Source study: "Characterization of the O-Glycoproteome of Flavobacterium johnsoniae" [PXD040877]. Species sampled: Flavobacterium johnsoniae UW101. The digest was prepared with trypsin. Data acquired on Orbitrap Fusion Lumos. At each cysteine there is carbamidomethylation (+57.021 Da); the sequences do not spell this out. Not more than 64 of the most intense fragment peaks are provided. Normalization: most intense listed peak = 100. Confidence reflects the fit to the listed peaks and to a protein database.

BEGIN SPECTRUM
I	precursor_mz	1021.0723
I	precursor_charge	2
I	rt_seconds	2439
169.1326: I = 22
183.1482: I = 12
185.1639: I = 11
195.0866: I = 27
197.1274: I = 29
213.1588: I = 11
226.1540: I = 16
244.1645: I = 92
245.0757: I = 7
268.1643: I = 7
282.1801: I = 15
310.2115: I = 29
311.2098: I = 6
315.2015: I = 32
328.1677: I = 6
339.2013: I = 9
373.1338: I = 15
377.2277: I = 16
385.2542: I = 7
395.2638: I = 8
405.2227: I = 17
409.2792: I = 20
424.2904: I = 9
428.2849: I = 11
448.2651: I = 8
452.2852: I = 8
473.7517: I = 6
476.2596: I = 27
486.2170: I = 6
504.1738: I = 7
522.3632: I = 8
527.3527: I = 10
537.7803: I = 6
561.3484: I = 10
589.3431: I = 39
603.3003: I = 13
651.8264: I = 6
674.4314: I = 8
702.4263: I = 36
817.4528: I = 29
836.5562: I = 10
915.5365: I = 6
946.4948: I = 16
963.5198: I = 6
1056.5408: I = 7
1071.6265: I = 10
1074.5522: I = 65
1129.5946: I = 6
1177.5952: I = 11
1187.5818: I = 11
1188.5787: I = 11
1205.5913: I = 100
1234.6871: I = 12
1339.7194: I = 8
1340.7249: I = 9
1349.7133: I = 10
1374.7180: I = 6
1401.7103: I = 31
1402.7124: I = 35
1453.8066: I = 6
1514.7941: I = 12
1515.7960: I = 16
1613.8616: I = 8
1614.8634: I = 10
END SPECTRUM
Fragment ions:
y2 244.1645
y3 315.2015
y4 428.2849
y5 527.3527
y8 836.5562
y12 1339.7194
b2 195.0866
b4 405.2227
b5 476.2596
b6 589.3431
b7 702.4263
b8 817.4528
b9 946.4948
b9 2+ 473.7517
b10 1074.5522
b10 2+ 537.7803
b11 1205.5913
b11 2+ 603.3003
b12 2+ 651.8264
b13 1401.7103
b14 1514.7941
b15 1613.8616
y2-H2O 226.1540
b10-H2O 1056.5408
b11-H2O 1187.5818
a4 377.2277
a5 448.2651
a6 561.3484
a7 674.4314
a11 1177.5952
PV-CO internal 169.1326
PV internal 197.1274
DE internal 245.0757
GPI internal 268.1643
PIA internal 282.1801
PVI internal 310.2115
MPV internal 328.1677
GPIA internal 339.2013
DEQ internal 373.1338
PIAL internal 395.2638
PVIV internal 409.2792
IDEQ internal 486.2170
DEQM internal 504.1738
PVIVI internal 522.3632
b11-H2O isotope 1188.5787
y12 isotope 1340.7249
b13 isotope 1402.7124
b14 isotope 1515.7960
b15 isotope 1614.8634
Assignment: HGPIALIDEQMPVIVIAPK 0.99
PTMs: none; Elemental formula: C94H157N23O25S; Mass error: -6.9 ppm; Cleavages seen: 15 of 18; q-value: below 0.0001; Neutral mass: 2040.130 Da
Probably co-isolated: LVIDDHDYGVNAFVVPLR [z=2] - b2 213.1588, y3 385.2542, y8 915.5365, y10 1071.6265, y11 1234.6871, y12 1349.7133